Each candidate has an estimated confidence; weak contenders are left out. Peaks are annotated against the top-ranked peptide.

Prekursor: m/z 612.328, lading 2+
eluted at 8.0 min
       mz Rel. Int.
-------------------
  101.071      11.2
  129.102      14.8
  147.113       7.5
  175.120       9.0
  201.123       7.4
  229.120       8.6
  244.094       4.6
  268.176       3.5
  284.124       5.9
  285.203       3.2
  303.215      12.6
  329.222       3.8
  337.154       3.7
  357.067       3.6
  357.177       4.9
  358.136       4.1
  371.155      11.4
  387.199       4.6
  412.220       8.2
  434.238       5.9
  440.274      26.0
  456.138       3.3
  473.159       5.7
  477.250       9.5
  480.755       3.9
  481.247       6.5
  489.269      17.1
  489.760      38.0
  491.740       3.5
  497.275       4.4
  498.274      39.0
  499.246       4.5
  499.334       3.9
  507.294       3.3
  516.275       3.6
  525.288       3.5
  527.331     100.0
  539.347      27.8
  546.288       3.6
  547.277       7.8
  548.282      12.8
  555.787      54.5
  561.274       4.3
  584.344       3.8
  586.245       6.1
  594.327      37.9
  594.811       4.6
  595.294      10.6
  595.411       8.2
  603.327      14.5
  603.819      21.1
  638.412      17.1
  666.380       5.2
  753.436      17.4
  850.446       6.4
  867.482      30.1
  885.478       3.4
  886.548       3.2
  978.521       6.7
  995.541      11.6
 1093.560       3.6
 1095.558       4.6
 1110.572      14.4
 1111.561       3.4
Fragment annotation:
immonium Q 101.07
y(1)-18 129.10
y(1) 147.11
a(2) 201.12
b(2) 229.12
int(DQ) 244.09
y(2)-18 285.20
y(2) 303.22
b(3) 357.18
int(DQN) 358.14
y(3) 440.27
y(8)-18^2 489.27
y(8)-17^2 489.76
y(8)^2 498.27
y(4) 539.35
y(9)-17^2 547.28
y(9)^2 555.79
b(5) 586.25
precursor-18^2 603.33
precursor-17^2 603.82
y(5) 638.41
y(6) 753.44
y(7)-17 850.45
y(7) 867.48
y(8)-17 978.52
y(8) 995.54
y(9) 1110.57
Sequence: IDQNDVVHRK
Conf.: high, 99%
Mods: none
Molecular formula: C51H86N18O17
Calculated mass: 1222.6418 Da
Backbone bonds with an ion: 9 of 9
Source protein: Conserved hypothetical archaeal protein (MMP1243, Q6LXV3)
Species: Methanococcus maripaludis
Observed mass: 1222.641 Da

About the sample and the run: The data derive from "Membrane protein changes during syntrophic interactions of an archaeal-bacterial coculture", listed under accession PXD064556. The study's record names Nitratidesulfovibrio vulgaris str. Hildenborough and Methanococcus maripaludis S2. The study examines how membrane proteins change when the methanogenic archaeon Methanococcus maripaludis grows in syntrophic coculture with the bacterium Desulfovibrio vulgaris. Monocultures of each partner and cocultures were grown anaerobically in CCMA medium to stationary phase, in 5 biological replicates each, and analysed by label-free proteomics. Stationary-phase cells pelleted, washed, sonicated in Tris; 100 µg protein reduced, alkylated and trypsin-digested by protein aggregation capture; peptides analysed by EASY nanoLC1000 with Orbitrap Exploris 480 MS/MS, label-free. The sample was digested using trypsin. How were the spectra acquired? On Orbitrap Exploris 480, using HCD.